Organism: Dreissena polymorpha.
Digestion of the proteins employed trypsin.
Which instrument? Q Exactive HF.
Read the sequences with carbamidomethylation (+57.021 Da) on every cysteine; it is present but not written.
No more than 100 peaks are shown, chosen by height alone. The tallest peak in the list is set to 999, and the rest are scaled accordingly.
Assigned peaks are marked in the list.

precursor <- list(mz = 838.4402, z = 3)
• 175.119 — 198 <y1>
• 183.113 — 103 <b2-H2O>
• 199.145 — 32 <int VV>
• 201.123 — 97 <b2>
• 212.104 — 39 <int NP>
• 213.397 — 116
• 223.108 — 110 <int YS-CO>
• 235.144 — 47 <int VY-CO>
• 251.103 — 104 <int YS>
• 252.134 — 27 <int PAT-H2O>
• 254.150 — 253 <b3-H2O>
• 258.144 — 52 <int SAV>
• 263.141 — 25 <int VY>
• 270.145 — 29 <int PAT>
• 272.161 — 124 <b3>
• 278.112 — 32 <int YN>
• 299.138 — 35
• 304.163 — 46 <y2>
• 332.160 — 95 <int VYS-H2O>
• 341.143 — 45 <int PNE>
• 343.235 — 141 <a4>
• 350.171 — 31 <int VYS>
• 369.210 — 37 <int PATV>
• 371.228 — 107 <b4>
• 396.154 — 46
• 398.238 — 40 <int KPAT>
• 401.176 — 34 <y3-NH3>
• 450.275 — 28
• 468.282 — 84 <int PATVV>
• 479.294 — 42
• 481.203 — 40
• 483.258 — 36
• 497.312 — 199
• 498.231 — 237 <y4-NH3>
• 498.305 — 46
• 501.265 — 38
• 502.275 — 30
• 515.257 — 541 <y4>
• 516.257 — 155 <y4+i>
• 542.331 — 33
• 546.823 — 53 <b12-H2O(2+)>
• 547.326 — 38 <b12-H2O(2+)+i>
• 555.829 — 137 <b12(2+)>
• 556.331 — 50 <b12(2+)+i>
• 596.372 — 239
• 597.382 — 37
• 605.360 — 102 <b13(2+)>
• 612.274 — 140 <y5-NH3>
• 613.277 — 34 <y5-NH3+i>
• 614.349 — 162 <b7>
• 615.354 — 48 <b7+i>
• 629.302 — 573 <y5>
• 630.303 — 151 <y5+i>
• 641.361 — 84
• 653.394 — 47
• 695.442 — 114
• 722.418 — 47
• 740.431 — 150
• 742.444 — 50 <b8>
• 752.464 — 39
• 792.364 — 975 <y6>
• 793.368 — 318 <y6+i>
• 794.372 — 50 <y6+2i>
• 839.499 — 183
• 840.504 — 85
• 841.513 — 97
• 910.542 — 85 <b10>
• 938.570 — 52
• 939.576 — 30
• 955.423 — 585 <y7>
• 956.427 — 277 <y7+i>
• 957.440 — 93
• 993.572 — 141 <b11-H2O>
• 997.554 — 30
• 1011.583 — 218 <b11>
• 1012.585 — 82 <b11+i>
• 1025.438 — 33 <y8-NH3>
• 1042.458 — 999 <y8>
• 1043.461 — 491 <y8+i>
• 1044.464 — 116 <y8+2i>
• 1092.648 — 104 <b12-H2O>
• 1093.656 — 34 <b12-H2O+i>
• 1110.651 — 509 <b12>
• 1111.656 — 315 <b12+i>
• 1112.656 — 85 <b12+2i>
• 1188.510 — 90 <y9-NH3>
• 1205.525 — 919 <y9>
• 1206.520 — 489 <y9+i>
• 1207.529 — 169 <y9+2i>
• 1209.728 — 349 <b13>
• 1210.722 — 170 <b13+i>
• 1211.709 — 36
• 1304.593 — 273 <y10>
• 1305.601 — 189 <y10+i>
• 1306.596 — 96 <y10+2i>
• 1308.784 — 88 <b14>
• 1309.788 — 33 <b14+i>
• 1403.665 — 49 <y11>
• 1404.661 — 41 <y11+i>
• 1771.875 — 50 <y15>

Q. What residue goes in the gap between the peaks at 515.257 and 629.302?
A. Here the gap is 114.045, a match for asparagine (N) with its residue mass of 114.043.

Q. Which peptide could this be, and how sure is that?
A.
1. ISAVSGVKPATVVVYSYYNPNER: firm, 99%